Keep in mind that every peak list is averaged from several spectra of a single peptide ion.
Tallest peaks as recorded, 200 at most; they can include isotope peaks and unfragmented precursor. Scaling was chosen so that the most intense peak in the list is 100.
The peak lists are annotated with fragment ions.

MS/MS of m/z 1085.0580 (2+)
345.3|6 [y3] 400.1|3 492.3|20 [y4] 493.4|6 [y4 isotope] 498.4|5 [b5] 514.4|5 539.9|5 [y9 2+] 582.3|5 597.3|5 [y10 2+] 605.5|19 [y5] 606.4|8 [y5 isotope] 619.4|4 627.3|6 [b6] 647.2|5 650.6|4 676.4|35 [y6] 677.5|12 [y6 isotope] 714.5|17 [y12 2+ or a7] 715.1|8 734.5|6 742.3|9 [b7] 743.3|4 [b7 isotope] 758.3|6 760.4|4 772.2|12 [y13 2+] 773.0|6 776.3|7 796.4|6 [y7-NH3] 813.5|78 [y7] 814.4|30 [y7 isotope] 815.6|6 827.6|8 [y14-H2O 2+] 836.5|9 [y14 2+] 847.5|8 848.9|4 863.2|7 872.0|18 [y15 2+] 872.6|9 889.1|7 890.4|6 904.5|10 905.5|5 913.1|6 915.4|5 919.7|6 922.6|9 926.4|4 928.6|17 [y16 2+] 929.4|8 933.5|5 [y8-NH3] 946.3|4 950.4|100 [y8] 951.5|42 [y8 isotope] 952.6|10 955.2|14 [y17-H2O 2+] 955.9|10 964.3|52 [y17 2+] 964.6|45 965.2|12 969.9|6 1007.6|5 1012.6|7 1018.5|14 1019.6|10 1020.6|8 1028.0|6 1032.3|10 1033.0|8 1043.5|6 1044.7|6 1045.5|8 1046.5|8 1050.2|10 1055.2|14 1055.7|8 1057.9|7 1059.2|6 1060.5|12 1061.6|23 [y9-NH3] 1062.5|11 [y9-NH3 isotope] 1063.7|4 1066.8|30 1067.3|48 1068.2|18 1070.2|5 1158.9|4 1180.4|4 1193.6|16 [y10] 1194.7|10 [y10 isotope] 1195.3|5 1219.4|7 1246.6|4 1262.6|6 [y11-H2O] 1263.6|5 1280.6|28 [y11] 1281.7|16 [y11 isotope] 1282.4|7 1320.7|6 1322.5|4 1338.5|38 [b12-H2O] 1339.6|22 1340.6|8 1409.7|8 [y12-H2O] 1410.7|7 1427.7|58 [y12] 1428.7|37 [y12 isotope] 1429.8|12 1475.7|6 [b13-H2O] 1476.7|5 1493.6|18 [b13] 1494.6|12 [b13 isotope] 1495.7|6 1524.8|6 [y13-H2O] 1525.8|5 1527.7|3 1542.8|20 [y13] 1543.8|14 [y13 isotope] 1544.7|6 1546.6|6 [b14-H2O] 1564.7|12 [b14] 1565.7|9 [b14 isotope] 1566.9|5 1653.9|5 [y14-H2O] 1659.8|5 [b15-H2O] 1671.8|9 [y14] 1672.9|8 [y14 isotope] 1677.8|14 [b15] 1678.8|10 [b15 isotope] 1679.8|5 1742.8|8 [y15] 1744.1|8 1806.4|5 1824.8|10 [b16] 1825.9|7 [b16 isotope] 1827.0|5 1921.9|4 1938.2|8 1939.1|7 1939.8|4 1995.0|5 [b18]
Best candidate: IEALAEDFSDKHHALFLGR (confident)
Modified residues: none; Calculated mass: 2168.1015 Da; Matched intensity: 59%; Bonds covered: 16 of 18; From protein: Glutamine--fructose-6-phosphate aminotransferase [isomerizing] (glmS, P17169); Residues: 455-473

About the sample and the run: Source species: Escherichia coli. The fragments were produced by CID. MS2 resolution: low (0.5 m/z tolerance).